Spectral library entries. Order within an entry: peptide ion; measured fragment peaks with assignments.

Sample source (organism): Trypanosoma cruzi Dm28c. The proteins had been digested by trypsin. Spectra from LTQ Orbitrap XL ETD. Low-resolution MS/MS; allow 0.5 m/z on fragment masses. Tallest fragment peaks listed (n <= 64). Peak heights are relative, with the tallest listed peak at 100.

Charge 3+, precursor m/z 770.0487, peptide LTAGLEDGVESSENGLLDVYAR
409.20 [36%] (y3)
421.19 [15%]
456.20 [10%] (b5)
492.34 [17%]
509.20 [10%]
541.36 [25%]
561.33 [11%]
598.85 [14%]
612.20 [21%]
623.26 [86%] (y5)
624.20 [23%] (y5 iso1)
632.38 [16%]
656.00 [15%]
657.47 [25%]
662.16 [16%]
662.93 [11%]
665.34 [12%]
675.95 [10%]
700.46 [16%]
711.57 [12%]
714.67 [10%]
717.28 [13%]
718.40 [16%]
721.28 [13%]
725.36 [16%]
727.14 [23%]
730.42 [74%] (b15++)
731.47 [34%]
733.88 [16%]
736.29 [100%] (y6)
737.38 [37%] (y6 iso1)
738.47 [21%]
739.44 [16%]
740.44 [10%]
742.31 [11%]
746.54 [13%]
787.03 [15%] (b16++)
811.67 [11%]
830.31 [13%]
834.35 [12%]
838.26 [14%]
843.19 [19%]
843.97 [11%]
856.40 [25%] (b9)
857.41 [13%] (b9 iso1)
858.40 [16%]
892.05 [11%]
900.86 [15%] (b18++)
903.43 [19%]
906.42 [17%] (y8)
924.15 [13%]
929.44 [10%]
932.12 [18%]
950.60 [17%] (b19++)
967.61 [14%]
983.10 [31%] (y18++)
984.03 [13%]
985.31 [28%]
986.37 [16%]
1020.54 [15%] (y9)
1032.24 [26%]
1060.78 [10%]
1067.74 [18%] (b21++)
1072.24 [12%]
Match probability: 99%

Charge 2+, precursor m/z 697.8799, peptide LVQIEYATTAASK
234.14 [5%] (y2)
305.22 [7%] (y3)
341.19 [31%] (b3)
369.15 [10%]
426.29 [6%] (a4)
454.31 [11%] (b4)
477.29 [16%] (y5)
522.30 [6%]
555.31 [7%] (a5)
565.34 [7%] (b5-H2O)
566.33 [9%] (b5-NH3)
573.66 [9%]
574.36 [8%]
578.33 [30%] (y6)
579.41 [7%] (y6 iso1)
583.02 [100%] (y11-H2O++)
584.10 [14%]
585.11 [5%]
588.34 [6%]
591.69 [24%]
592.36 [10%]
608.03 [6%]
631.39 [6%] (y7-H2O)
632.51 [5%]
633.25 [6%]
634.28 [5%]
635.35 [6%]
646.44 [6%]
647.92 [5%]
649.36 [43%] (y7)
650.38 [14%] (y7 iso1)
651.43 [8%]
652.43 [8%]
653.23 [12%]
654.29 [5%]
657.44 [6%]
660.99 [9%]
662.21 [11%]
663.41 [10%]
665.59 [9%]
666.48 [14%]
668.37 [5%]
670.59 [6%]
671.53 [9%]
718.51 [6%]
746.44 [13%] (b6)
750.13 [42%]
751.04 [12%]
756.46 [6%]
775.67 [8%]
806.68 [5%]
812.40 [66%] (y8)
813.44 [22%] (y8 iso1)
817.44 [15%] (b7)
918.60 [6%] (b8)
934.05 [12%]
941.43 [61%] (y9)
942.42 [21%] (y9 iso1)
1054.47 [36%] (y10)
1055.58 [16%] (y10 iso1)
1072.57 [7%] (b10-H2O)
1161.60 [5%] (b11)
1162.62 [6%]
1182.63 [13%] (y11)
Match probability: 99%

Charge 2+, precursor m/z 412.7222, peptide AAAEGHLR
141.04 [1%]
143.01 [12%] (b2)
169.07 [6%]
173.00 [4%]
175.12 [6%] (y1)
184.11 [1%]
201.06 [9%]
213.31 [2%]
214.06 [10%] (b3)
241.55 [6%]
242.16 [2%]
258.14 [2%]
272.12 [2%]
280.07 [2%]
288.15 [13%] (y2)
289.22 [1%]
297.18 [9%] (y5-H2O++)
298.21 [1%]
300.08 [1%]
302.25 [3%]
306.26 [9%] (y5++)
311.16 [1%]
315.17 [3%] (a4)
323.56 [5%]
324.22 [5%]
325.13 [2%]
332.80 [4%]
341.78 [100%] (y6++)
342.91 [6%]
344.03 [2%]
351.20 [2%]
359.30 [2%]
365.43 [1%]
366.28 [2%]
367.20 [3%]
368.29 [5%]
371.98 [7%]
372.72 [4%]
377.30 [45%] (y7++)
378.28 [2%]
380.32 [2%]
381.29 [2%]
382.33 [3%]
384.28 [2%]
385.40 [2%]
386.47 [2%]
388.27 [1%]
425.24 [13%] (y3)
426.21 [3%] (y3 iso1)
482.26 [70%] (y4)
483.28 [17%] (y4 iso1)
509.29 [2%]
537.22 [6%] (b6)
538.26 [2%] (b6 iso1)
593.41 [1%]
611.32 [32%] (y5)
612.30 [9%] (y5 iso1)
650.36 [7%] (b7)
651.34 [2%] (b7 iso1)
664.44 [2%]
665.40 [1%]
682.36 [45%] (y6)
683.35 [13%] (y6 iso1)
753.47 [2%]
Match probability: 99%

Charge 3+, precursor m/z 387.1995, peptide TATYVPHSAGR
144.98 [5%]
158.02 [3%]
173.06 [11%] (b2)
175.11 [10%] (y1)
213.06 [2%]
230.11 [2%]
235.25 [3%]
247.04 [3%]
254.13 [2%]
255.05 [3%]
257.95 [2%]
264.17 [3%] (y5++)
265.13 [3%]
272.12 [3%]
281.77 [2%]
300.17 [2%]
303.48 [5%]
312.62 [18%] (y6++)
314.32 [3%]
315.26 [2%]
317.33 [2%]
318.22 [3%]
323.89 [18%]
324.97 [2%]
327.18 [3%]
328.13 [2%]
329.84 [3%]
332.22 [2%]
339.55 [3%]
341.27 [7%]
342.20 [4%]
343.19 [3%]
346.23 [5%]
347.69 [7%]
348.92 [3%]
351.28 [2%]
352.23 [11%]
353.43 [4%]
354.89 [7%]
355.89 [3%]
358.11 [3%]
359.09 [3%]
360.85 [20%]
362.27 [12%] (y7++)
363.51 [3%]
390.19 [7%] (y4)
434.92 [5%]
443.80 [24%] (y8++)
444.67 [2%]
458.41 [5%]
459.34 [3%]
477.33 [2%]
485.35 [7%]
490.39 [2%]
494.36 [100%] (y9++)
495.29 [4%]
499.39 [4%]
503.42 [2%]
511.76 [2%]
520.98 [8%]
529.67 [3%]
624.36 [9%] (y6)
625.28 [3%] (y6 iso1)
723.34 [2%] (y7)
Match probability: 99%